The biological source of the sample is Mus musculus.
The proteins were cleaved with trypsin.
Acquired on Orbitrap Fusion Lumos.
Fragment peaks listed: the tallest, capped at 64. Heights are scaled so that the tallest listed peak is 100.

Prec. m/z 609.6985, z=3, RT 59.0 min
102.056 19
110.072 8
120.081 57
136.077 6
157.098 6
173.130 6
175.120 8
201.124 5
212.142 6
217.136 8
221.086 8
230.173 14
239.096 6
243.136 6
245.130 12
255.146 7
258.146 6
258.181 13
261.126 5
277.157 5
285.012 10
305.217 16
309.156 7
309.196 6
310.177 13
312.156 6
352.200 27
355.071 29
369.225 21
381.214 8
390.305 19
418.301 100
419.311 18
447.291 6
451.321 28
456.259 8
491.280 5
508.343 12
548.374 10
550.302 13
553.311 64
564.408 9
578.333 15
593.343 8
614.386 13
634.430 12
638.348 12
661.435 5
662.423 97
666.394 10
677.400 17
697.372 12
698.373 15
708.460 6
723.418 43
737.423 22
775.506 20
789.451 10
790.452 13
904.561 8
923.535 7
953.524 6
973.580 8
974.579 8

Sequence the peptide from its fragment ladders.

Precursor neutral mass is 1826.074 Da (m/z 609.6985, charge state 3+).

The y-ion series, read from the C-terminus, with a start of 19.018 (water plus a proton):
y1 175.120: +156.102 = R
y3 369.225: +194.105 = a gap consistent with P + P
y4 456.259: +87.034 = S
y5 553.311: +97.052 = P
y6 666.394: +113.083 = L/I
y7 723.418: +57.024 = G
y9 923.535: +200.117 = a mass that would fit L/I + S, or T + V
Interval from the last y ion to the full peptide (MH+): 903.55 = a gap that this step does not resolve

The b series is read from the N-terminus and starts from a proton (1.007):
b1 418.301: +417.294 = L/I with the terminal +304.21
b3 662.423: +244.122 = a mass that would fit F + P, or L/I + M
b4 775.506: +113.083 = L/I

b 775.506 plus y 923.535 differs from the neutral mass plus two protons by 129.05 = E

Together the steps give (tmtpro)-L[gap 244.122]LE[gap 200.117]GLPS[gap 194.105]R, with each open stretch written as its mass. Leu and Ile weigh the same, so both are written L.

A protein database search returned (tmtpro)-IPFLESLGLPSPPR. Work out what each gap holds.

PF accounts for the 244.122 gap (calc. 244.121).
SL accounts for the 200.117 gap (calc. 200.116).
PP accounts for the 194.105 gap (calc. 194.106).
Whole peptide: calculated 1826.063 Da, measured 1826.074.

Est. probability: 0.99
Matched peaks: imm E 102.056, imm F 120.081, SL-CO internal 173.130, y1 175.120, SL internal 201.124, PF-CO internal 217.136, LE internal 243.136, PF internal 245.130, y2-NH3 255.146, SLG internal 258.146, y5 2+ 277.157, cleaved tag 305.217, y3-NH3 352.200, y3 369.225, a1 390.305, b1 418.301, y4 456.259, y5 553.311, a3 634.430, b3 662.423, y6 666.394, y7 723.418, b4 775.506, y9 923.535, b6-H2O 973.580, b6-H2O isotope 974.579